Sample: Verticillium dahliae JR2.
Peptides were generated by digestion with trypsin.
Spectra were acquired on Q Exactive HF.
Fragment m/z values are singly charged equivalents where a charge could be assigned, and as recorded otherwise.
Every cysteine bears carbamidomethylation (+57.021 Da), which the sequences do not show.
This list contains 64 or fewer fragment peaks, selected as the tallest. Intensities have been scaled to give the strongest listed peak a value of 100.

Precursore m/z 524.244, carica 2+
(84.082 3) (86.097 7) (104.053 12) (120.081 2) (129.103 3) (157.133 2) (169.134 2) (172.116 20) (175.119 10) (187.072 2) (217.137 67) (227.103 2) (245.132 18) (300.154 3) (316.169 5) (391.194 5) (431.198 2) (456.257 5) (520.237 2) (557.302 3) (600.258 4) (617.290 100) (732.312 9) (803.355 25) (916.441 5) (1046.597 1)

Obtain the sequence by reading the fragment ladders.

The neutral mass calculated from the precursor m/z 524.244 and charge 2+ is 1046.473 Da.

y series, read from the C-terminus, starting from water plus a proton (19.018):
y1 175.119: +156.101 = R
y3 391.194: +216.075 = a gap that fits D + T, or E + S (order open)
y4 520.237: +129.043 = E
y5 617.290: +97.053 = P
y6 732.312: +115.022 = D
y7 803.355: +71.043 = A
y8 916.441: +113.086 = L/I
From the last y ion to the intact peptide (MH+): 131.04 = M

b series | from N-terminus | start H+ (1.007):
b2 245.132: +244.125 = a gap that fits F + P, or L/I + M (order open)
b3 316.169: +71.037 = A
b4 431.198: +115.029 = D

Putting the steps together: MLADPE(216.075 Da)R. This is not a full sequence. L is written for L/I.

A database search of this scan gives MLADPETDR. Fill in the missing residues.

216.075 Da is TD, whose residues add up to 216.075.
Calculated mass 1046.470 Da; observed 1046.473 Da.

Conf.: near certain
Assigned peaks: y1 175.119; y3 391.194; y4 520.237; y5 617.290; y6 732.312; y7 803.355; y8 916.441; b2 245.132; b3 316.169; b4 431.198; y5-NH3 600.258; a2 217.137; int(AD) 187.072; int(PE) 227.103; int(LAD) 300.154; L/I immonium 86.097; M immonium 104.053